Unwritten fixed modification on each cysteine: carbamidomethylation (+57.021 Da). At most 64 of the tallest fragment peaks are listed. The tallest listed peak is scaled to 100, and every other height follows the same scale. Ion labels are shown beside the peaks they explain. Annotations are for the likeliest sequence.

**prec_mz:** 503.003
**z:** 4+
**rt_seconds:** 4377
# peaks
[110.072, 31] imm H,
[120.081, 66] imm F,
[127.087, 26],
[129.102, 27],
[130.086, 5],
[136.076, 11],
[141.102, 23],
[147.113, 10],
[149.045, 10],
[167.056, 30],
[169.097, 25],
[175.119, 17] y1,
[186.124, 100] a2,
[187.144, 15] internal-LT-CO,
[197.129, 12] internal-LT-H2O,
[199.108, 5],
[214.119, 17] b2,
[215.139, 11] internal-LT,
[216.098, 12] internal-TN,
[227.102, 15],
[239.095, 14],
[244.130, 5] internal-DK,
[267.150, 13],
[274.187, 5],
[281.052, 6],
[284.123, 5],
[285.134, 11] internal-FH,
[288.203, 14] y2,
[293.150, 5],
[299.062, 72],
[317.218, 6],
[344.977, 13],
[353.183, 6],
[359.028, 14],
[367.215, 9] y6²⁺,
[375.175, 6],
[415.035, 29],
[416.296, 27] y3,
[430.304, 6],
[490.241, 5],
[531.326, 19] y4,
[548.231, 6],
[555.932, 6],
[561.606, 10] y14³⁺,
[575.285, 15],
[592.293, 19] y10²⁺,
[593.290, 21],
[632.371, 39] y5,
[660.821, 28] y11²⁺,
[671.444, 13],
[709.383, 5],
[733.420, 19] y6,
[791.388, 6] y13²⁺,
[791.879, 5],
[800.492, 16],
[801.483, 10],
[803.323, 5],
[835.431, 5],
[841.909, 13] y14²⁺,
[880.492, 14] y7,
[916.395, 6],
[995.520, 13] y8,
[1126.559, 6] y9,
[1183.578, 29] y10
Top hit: NVLTNFHGMDFTTDKLR, confident
Elemental formula: C88H137N25O27S
Calculated monoisotopic mass: 2007.9836 Da
Intensity explained: 53%
Cleavages seen: 14 of 16
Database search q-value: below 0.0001
Measured neutral mass: 2007.983 Da
Residues the ladder does not order: N1-V2, N5-F6
Probable co-eluting peptide: KFSETIELQIGLK (3+), giving y1 147.113, y3 317.218, y4 430.304, b5 593.290, y6 671.444, y7 800.492

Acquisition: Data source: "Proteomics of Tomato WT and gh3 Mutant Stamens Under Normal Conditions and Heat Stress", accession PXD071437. The sample originates from Solanum lycopersicum. Proteomes of tomato Micro-Tom wild type and gh3 mutant stamens are compared. Stamens from 10 mm buds were sampled under normal conditions and after 5 days of heat stress. The design tests genotype and heat effects. Sample details: strain: Micro-Tom; material: stamens from 10 mm floral buds. Enzymatic digestion was performed using trypsin. Instrument | Q Exactive.